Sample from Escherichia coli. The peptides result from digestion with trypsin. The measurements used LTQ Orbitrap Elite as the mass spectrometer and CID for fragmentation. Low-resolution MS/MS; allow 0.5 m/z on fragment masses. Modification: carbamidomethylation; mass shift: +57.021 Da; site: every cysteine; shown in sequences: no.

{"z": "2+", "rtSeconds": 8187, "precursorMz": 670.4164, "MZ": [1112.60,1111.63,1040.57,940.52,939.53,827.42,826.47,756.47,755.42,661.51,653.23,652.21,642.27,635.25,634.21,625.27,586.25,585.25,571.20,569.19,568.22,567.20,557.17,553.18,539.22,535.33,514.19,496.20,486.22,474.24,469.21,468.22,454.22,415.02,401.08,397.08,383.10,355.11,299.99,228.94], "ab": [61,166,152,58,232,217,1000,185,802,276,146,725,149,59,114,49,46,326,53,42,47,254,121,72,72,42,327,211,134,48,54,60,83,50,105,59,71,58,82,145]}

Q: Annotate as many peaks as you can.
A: 474.24 [y4]; 755.42 [y7 +PLA]; 826.47 [y8 +A]; 939.53 [y9 +L]; 1040.57 [y10 +T]; 1111.63 [y11 +A]; 228.94 [b2 +VE]; 299.99 [b3 +A]; 401.08 [b4 +T]; 514.19 [b5 +L]; 585.25 [b6 +A]; 383.10 [b4-H2O]; 496.20 [b5-H2O]; 567.20 [b6-H2O]; 486.22 [a5]; 661.51 [prec-H2O++]; 586.25 [b6 isotope]; 756.47 [y7 isotope]; 827.42 [y8 isotope]; 940.52 [y9 isotope]; 1112.60 [y11 isotope]

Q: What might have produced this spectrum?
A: VEATLAPLALLTK [0.99]

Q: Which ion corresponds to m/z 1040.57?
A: m/z 1040.57 = y10; the last 10 residues (TLAPLALLTK), charge 1+.